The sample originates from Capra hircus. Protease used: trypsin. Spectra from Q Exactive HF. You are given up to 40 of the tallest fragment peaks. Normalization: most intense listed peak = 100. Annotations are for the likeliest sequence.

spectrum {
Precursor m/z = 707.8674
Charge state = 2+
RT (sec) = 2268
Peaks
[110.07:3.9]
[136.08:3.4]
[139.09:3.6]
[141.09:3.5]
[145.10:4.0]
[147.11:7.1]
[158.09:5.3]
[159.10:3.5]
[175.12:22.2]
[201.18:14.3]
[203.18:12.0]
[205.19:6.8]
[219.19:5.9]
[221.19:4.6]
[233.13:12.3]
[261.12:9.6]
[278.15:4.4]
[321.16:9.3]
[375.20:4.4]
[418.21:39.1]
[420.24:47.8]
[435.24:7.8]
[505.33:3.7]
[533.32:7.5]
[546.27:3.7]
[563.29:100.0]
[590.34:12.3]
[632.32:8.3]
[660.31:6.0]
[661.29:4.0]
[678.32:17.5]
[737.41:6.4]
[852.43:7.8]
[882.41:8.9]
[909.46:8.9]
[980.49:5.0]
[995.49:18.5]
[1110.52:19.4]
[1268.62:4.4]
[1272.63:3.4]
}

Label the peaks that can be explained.
- 175.12: y1+
- 435.24: y3+
- 563.29: y5+
- 678.32: y6+
- 882.41: y8+
- 995.49: y9+
- 420.24: b1+
- 533.32: b2+
- 590.34: b3+
- 737.41: b4+
- 852.43: b5+
- 909.46: b6+
- 980.49: b7+
- 158.09: y1-NH3+
- 321.16: y2-NH3+
- 418.21: y3-NH3+
- 546.27: y5-NH3+
- 661.29: y6-NH3+
- 505.33: a2+
- 233.13: int PY-CO
- 261.12: int PY
- 136.08: imm(Y)

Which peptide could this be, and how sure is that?
[+304.2054]-DLGFN[+0.9840]GAPYR [0.99]

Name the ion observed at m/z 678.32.
The peak at m/z 678.32 belongs to y6+, i.e. the last 6 residues (NGAPYR), charge 1+.

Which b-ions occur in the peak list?
b1, b2, b3, b4, b5, b6 and b7.

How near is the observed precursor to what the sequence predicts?
Calculated m/z: 707.8670; error: +0.5 ppm.